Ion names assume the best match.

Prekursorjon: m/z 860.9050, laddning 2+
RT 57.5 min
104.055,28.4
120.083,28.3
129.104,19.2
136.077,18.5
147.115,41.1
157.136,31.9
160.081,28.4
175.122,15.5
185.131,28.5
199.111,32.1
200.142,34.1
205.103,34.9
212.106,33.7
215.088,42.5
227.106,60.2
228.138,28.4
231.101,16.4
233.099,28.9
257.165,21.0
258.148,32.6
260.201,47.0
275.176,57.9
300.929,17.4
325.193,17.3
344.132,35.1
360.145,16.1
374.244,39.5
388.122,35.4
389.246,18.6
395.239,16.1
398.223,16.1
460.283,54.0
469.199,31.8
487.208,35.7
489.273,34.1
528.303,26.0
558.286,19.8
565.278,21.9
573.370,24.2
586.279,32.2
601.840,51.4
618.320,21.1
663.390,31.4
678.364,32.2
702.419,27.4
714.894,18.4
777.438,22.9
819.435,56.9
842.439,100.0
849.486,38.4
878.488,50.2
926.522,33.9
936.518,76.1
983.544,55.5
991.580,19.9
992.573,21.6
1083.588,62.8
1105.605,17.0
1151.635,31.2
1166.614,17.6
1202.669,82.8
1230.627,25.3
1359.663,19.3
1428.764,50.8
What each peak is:
M immonium: 104.055
F immonium: 120.083
y1-18: 129.104
y1: 147.115
a2: 205.103
b2-18: 215.088
b2: 233.099
y2: 260.201
b3-18: 344.132
internal TEE: 360.145
y3: 389.246
y4: 460.283
y5: 573.370
y6: 702.419
y7: 849.486
y8: 936.518
y9: 1083.588
y10: 1230.627
y11: 1359.663
ID: MTEEM(ox)FSFEIAELK, probability 0.99
Elemental formula: C76H117N15O26S2
Explained intensity: 31%
Bond coverage: 12 of 13
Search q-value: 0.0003
Species: Brochothrix thermosphacta

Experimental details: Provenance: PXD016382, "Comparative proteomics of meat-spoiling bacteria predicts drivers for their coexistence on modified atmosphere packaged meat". Conditions of this sample: material: bacterial cells; medium: meat simulation medium; time: exponential growth phase. Peptides were produced with trypsin as the protease. Setup: Q Exactive HF-X, HCD.